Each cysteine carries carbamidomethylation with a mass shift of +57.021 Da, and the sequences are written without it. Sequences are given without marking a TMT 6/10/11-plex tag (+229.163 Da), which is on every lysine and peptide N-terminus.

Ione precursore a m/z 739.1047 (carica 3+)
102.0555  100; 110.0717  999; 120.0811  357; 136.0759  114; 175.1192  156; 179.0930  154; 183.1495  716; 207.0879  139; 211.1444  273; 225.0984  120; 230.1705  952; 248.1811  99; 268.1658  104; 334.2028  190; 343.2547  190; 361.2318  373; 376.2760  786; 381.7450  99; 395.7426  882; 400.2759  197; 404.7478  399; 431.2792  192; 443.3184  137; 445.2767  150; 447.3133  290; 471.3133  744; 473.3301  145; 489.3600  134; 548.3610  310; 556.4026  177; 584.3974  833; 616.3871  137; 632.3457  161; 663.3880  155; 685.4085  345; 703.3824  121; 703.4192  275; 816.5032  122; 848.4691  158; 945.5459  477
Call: LTATSLEVIPLGQDTAK
Confidence: 99%
Modifications: only the fixed ones
Calculated mass: 2214.2877 Da
Explained intensity: 35%
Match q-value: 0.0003
Measured neutral mass: 2214.292 Da
Residues whose order the peaks leave open: T2-T4, V8-L11, G12-Q13
Fragment assignments:
102.0555 → imm. E
230.1705 → tag ion
268.1658 → internal PLG
343.2547 → b1
376.2760 → y1
447.3133 → y2
548.3610 → y3
616.3871 → b4
663.3880 → y4
685.4085 → b5-H2O
703.4192 → b5
816.5032 → b6
848.4691 → y6
945.5459 → b7

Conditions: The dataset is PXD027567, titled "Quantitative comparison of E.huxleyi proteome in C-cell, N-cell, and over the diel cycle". Sample species: Emiliania huxleyi. For digestion, trypsin was used. Acquired on Q Exactive HF with HCD.